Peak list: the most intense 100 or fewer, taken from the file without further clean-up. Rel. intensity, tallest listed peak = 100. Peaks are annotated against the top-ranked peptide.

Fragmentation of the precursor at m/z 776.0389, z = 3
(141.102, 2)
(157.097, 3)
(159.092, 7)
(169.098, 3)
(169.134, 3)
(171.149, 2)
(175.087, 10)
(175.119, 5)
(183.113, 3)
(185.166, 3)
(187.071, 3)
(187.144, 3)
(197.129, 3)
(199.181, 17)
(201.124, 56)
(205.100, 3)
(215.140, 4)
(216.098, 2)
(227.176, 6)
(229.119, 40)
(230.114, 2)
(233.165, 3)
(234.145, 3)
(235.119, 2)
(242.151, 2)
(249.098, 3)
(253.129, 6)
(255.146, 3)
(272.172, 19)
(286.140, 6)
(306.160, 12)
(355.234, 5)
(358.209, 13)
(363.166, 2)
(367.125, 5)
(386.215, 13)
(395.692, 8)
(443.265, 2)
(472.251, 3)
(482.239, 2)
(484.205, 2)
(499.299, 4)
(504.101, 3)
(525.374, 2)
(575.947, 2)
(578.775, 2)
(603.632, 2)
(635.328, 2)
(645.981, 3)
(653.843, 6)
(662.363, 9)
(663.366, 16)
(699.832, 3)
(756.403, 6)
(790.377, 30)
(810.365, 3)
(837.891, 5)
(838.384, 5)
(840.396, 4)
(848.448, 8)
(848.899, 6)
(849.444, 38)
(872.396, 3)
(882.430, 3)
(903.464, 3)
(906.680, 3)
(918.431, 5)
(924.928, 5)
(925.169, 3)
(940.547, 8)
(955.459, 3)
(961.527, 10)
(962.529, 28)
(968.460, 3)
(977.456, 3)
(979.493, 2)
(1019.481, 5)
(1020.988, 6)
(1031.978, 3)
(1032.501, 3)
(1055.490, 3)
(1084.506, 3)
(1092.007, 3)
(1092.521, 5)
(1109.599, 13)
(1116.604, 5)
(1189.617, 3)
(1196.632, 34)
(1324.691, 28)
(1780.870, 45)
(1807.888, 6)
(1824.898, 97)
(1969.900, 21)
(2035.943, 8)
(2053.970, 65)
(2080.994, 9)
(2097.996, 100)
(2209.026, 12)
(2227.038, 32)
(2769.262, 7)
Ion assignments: none made
Candidates, best first: no peptide assigned

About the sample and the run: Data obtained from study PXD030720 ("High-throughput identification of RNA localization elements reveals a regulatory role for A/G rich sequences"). The specimen is from Mus musculus. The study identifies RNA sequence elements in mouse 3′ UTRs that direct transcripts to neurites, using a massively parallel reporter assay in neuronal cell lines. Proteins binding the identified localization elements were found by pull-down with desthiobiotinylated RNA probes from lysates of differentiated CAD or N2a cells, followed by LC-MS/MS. Sample details: material: RNA pull-down eluate from differentiated neuronal cell lysate; extract: desthiobiotinylated RNA affinity purification. Digested with trypsin. The peptides were measured on Q Exactive HF. Charge deconvolution was applied to those fragments whose charge was readable.